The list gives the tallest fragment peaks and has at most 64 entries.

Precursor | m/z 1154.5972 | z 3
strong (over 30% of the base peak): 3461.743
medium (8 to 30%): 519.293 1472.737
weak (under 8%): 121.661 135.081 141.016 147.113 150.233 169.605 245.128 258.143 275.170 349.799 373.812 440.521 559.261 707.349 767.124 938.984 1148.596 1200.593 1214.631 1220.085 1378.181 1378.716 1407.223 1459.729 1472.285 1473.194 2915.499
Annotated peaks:
147.113,y1
275.170,y2
519.293,y4
707.349,y6
1148.596,y10
559.261,b5
258.143,y2-NH3
3461.743,p
Matches:
1. VRGMDIVIVTTANTDEEARELLTQVGMPFQK, 60%

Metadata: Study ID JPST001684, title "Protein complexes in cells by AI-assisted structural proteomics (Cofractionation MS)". The specimen is from Bacillus subtilis subsp. subtilis str. 168. The study maps protein–protein interactions in Bacillus subtilis by combining in-cell crosslinking MS, co-fractionation MS and AlphaFold-Multimer structure prediction. In this co-fractionation dataset, lysates of cells crosslinked in vivo with DSSO and of untreated cells (three replicates each) were separated by size exclusion chromatography and fractions analysed by label-free LC-MS/MS to compare co-elution profiles. Recorded for this sample: strain: 168. Digestion of the proteins employed trypsin. Note that the instrument was Q Exactive.